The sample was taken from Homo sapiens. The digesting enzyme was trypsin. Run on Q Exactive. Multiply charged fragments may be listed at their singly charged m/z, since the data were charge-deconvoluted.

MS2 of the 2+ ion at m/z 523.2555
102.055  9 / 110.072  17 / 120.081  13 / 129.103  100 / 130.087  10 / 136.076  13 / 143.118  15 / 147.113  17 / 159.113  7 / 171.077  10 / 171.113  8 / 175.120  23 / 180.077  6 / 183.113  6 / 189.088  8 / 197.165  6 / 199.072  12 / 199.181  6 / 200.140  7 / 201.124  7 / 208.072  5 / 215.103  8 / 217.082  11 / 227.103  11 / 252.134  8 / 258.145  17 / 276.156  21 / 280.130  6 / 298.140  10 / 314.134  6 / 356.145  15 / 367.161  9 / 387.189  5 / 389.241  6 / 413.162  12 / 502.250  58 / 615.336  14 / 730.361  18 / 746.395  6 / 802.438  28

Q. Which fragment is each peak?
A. a_1 = 102.06; y_1-H2O = 129.10; y_1-NH3 = 130.09; y_1 = 147.11; a_2 = 189.09; b_2-H2O = 199.07; b_2 = 217.08; y_2-H2O = 258.15; y_2 = 276.16; b_3-H2O = 298.14; int PEE = 356.15; y_3-H2O = 387.19; y_4 = 502.25; y_5 = 615.34; y_6 = 730.36

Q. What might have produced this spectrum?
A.
1. ESVDLPEEK	secure

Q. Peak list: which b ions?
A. b2.

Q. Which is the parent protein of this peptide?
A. Protein ELYS (AHCTF1, Q8WYP5), residues 1499 to 1507.